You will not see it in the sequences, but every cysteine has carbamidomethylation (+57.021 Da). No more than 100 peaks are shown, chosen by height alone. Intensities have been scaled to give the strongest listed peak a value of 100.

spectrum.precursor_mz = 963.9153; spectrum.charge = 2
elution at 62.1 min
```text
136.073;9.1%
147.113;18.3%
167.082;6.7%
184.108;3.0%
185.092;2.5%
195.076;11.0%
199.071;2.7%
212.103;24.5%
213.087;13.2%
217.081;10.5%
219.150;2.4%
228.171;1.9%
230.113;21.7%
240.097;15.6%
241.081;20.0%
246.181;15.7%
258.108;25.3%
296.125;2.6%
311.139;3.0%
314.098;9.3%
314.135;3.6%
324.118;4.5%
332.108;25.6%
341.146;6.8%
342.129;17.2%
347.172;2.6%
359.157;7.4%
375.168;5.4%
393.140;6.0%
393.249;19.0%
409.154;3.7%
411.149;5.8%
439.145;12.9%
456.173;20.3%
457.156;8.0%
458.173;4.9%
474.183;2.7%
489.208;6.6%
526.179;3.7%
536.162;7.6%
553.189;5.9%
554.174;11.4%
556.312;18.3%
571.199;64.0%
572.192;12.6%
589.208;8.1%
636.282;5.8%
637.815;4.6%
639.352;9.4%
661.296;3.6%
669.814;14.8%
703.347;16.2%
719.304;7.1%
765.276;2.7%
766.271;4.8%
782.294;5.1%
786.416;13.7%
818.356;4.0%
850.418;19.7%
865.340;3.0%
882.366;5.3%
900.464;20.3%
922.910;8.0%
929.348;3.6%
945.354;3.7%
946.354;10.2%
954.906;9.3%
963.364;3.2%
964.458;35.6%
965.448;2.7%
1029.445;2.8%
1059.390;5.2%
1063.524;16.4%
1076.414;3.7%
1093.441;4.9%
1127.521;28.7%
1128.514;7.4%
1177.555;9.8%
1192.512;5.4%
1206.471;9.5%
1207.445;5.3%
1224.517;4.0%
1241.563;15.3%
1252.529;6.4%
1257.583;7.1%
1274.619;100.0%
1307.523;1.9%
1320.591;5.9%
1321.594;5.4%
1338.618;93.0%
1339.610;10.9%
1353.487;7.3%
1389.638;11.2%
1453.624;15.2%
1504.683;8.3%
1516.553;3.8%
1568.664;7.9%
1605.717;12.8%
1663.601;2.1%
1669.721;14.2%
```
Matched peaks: y1 (147.113), internal PN-CO (184.108), internal DP-CO (185.092), internal TD-H2O (199.071), internal PN (212.103), internal DP (213.087), internal TD (217.081), y2-H2O (228.171), a2 (230.113), b2-H2O (240.097), b2-NH3 (241.081), y2 (246.181), b2 (258.108), internal YF (311.139), internal TDD-H2O (314.098), internal TDD (332.108), b3-H2O (341.146), b3-NH3 (342.129), b3 (359.157), internal PNY (375.168), y3 (393.249), internal NFM[+15.9949] (409.154), b4-H2O (456.173), b4-NH3 (457.156), internal FM[+15.9949]Y (458.173), b4 (474.183), internal PNYN (489.208), y4 (556.312), b5-H2O (571.199), b5 (589.208), y10-CH4SO(2+) (637.815), y5-CH4SO (639.352), y10-NH3(2+) (661.296), y10(2+) (669.814), y5 (703.347), b7-H2O (782.294), y6-CH4SO (786.416), y6 (850.418), y7-CH4SO (900.464), b8-H2O (945.354), p-H2O(2+) (954.906), y8-CH4SO (1063.524), y8 (1127.521), b10-H2O (1206.471), b10-NH3 (1207.445), y9 (1241.563), y10-CH4SO (1274.619), b11-CH4SO (1307.523), y10 (1338.618), y11-CH4SO (1389.638), b12-H2O (1516.553), y12 (1568.664), y13-CH4SO (1605.717), y13 (1669.721)
Proposed peptide: QETDDPNYNFM[+15.9949]YFVK [very strong, 99%]
PTMs: oxidation on M11; Chemical formula: C87H119N19O29S; Theoretical neutral mass: 1925.8142 Da; Mass error: +1.0 ppm; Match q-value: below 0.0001; Protein match: Endoplasmic reticulum-Golgi intermediate compartment protein (SMACR_04901, A0A8S8ZLH8); Protein positions: 294-308; Observed mass: 1925.816 Da

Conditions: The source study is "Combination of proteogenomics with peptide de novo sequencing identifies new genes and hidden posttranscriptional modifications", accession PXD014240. Sample species: Sordaria macrospora. The sample: strain: R19027 (wild type); genotype: wild type; genome: PRJNA391581; material: mycelium; time: 7 days; medium: BMM liquid medium; method: trypsin digestion, pH 8. Digest: trypsin.